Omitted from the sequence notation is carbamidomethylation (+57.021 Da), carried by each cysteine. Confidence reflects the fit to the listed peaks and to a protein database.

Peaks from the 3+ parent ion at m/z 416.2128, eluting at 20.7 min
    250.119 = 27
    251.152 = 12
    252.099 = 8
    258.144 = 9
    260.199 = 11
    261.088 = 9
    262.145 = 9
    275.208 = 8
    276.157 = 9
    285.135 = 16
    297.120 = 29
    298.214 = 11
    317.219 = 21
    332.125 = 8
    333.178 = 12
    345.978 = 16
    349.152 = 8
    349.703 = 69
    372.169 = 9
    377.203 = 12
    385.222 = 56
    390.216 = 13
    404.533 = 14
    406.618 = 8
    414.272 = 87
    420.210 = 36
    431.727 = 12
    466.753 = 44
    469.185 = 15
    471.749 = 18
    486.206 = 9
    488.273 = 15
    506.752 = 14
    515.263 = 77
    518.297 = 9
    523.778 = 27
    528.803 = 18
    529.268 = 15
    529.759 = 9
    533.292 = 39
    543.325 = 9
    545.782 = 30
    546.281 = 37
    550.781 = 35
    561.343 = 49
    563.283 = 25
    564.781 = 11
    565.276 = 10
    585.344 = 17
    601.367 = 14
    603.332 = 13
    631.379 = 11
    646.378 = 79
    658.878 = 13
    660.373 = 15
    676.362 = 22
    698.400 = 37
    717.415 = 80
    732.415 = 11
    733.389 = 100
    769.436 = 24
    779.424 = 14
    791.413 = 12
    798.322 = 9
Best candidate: EANYAHFPGLK, probability 0.99
Formula: C58H83N15O16; Calculated monoisotopic mass: 1245.6142 Da; Share of listed intensity explained: 38%; Cleavages seen: 8 of 10; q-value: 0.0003; Precursor neutral mass: 1245.617 Da; Cleavage: one end was not made by the enzyme
Explained peaks:
    250.119 = 27 <?>
    251.152 = 12 <?>
    252.099 = 8 <?>
    258.144 = 9 <?>
    260.199 = 11 <y2>
    261.088 = 9 <?>
    262.145 = 9 <?>
    275.208 = 8 <?>
    276.157 = 9 <?>
    285.135 = 16 <?>
    297.120 = 29 <b3-H2O>
    298.214 = 11 <?>
    317.219 = 21 <y3>
    332.125 = 8 <?>
    333.178 = 12 <?>
    345.978 = 16 <?>
    349.152 = 8 <int ANY>
    349.703 = 69 <y6²⁺>
    372.169 = 9 <int YAH>
    377.203 = 12 <?>
    385.222 = 56 <y7²⁺>
    390.216 = 13 <?>
    404.533 = 14 <?>
    406.618 = 8 <?>
    414.272 = 87 <y4>
    420.210 = 36 <?>
    431.727 = 12 <?>
    466.753 = 44 <y8²⁺>
    469.185 = 15 <?>
    471.749 = 18 <?>
    486.206 = 9 <?>
    488.273 = 15 <?>
    506.752 = 14 <?>
    515.263 = 77 <y9-NH3²⁺>
    518.297 = 9 <?>
    523.778 = 27 <y9²⁺>
    528.803 = 18 <?>
    529.268 = 15 <?>
    529.759 = 9 <?>
    533.292 = 39 <?>
    543.325 = 9 <?>
    545.782 = 30 <?>
    546.281 = 37 <?>
    550.781 = 35 <y10-NH3²⁺>
    561.343 = 49 <y5>
    563.283 = 25 <?>
    564.781 = 11 <?>
    565.276 = 10 <?>
    585.344 = 17 <?>
    601.367 = 14 <?>
    603.332 = 13 <?>
    631.379 = 11 <?>
    646.378 = 79 <?>
    658.878 = 13 <?>
    660.373 = 15 <?>
    676.362 = 22 <?>
    698.400 = 37 <y6>
    717.415 = 80 <?>
    732.415 = 11 <?>
    733.389 = 100 <?>
    769.436 = 24 <y7>
    779.424 = 14 <?>
    791.413 = 12 <?>
    798.322 = 9 <?>

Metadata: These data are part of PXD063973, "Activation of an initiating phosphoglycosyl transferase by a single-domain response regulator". The sample comes from Myxococcus xanthus DK 1622. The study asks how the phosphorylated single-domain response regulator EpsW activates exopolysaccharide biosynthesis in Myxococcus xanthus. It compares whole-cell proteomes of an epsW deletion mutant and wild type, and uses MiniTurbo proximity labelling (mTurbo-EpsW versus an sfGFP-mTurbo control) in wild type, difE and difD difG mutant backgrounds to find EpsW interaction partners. Sample conditions: strain: DK1622 background; material: cells. Protease: trypsin. The instrument was Orbitrap Exploris 480, and the fragmentation method was HCD.